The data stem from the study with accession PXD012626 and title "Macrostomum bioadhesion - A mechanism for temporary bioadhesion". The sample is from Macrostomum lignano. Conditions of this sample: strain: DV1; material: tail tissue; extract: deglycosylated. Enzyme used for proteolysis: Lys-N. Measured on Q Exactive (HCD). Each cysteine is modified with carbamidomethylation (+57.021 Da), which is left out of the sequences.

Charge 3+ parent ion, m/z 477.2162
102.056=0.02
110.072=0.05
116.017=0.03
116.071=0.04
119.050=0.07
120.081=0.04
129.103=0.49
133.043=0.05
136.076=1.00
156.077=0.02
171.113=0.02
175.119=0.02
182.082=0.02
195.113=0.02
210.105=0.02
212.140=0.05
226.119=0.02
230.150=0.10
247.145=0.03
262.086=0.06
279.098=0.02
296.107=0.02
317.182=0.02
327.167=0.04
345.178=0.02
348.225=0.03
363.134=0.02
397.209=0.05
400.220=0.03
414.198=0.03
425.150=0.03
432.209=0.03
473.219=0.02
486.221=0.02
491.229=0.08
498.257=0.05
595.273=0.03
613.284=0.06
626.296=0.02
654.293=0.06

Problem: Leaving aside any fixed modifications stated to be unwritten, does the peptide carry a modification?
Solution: None to report.

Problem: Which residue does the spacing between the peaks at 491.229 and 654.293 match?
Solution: A difference of 163.064 is observed; it matches tyrosine (Y), residue mass 163.063.

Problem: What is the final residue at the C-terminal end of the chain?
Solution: Tyrosine, symbol Y.

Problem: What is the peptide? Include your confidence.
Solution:
- KTTCYYDTKSY (very high, 99%)

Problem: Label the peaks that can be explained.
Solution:
133.043,imm. C(cam)
136.076,imm. Y
182.082,y1
212.140,b2-H2O
230.150,b2
262.086,internal TC
279.098,internal YD
317.182,internal TKS
327.167,internal DTK-H2O
345.178,internal DTK
363.134,internal TTC
397.209,y3
425.150,internal TCY
432.209,internal DTKS
473.219,b4-H2O
491.229,b4
498.257,y4
595.273,y5-H2O
613.284,y5
626.296,a5
654.293,b5

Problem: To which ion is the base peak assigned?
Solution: At m/z 136.076 the ion is imm. Y, which denotes the immonium ion of tyrosine.

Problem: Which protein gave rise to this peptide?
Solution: Uncharacterized protein (BOX15_Mlig000897g8, A0A267FQJ8), residues 114 to 124 (other genes whose proteins hold it: 2).

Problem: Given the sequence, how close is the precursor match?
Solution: +2.5 ppm, based on a calculated m/z of 477.2150.